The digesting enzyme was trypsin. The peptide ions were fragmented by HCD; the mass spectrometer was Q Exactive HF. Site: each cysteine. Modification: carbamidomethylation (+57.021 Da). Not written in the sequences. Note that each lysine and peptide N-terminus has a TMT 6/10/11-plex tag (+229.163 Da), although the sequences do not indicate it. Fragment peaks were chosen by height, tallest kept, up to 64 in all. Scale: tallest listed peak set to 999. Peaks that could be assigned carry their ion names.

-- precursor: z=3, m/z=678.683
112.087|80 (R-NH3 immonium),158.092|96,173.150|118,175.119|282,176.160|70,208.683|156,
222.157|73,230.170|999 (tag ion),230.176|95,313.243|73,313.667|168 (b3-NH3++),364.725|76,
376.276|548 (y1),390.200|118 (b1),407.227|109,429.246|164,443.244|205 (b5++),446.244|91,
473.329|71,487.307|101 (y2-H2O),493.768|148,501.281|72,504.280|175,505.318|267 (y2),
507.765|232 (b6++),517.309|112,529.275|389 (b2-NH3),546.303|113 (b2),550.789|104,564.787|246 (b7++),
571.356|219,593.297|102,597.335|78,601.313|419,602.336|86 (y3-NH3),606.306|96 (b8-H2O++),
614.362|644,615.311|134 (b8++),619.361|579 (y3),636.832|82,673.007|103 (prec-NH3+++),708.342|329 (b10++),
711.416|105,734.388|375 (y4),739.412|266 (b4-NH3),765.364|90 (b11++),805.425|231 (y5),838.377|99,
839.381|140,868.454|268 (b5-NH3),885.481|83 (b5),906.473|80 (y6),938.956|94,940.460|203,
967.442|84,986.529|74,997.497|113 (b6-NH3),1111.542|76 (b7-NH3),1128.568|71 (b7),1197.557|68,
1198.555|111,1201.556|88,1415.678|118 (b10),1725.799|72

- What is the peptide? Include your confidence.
  CRPLEENTADNEK
Match probability: 99%
Runners-up: -

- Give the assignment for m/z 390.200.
  m/z 390.200 is labelled b1, which refers to the first residue (C), charge 1+.

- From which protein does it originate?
  E3 SUMO-protein ligase RanBP2 (RANBP2, P49792), residues 2696 to 2708.

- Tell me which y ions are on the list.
  y1, y2, y3, y4, y5 and y6.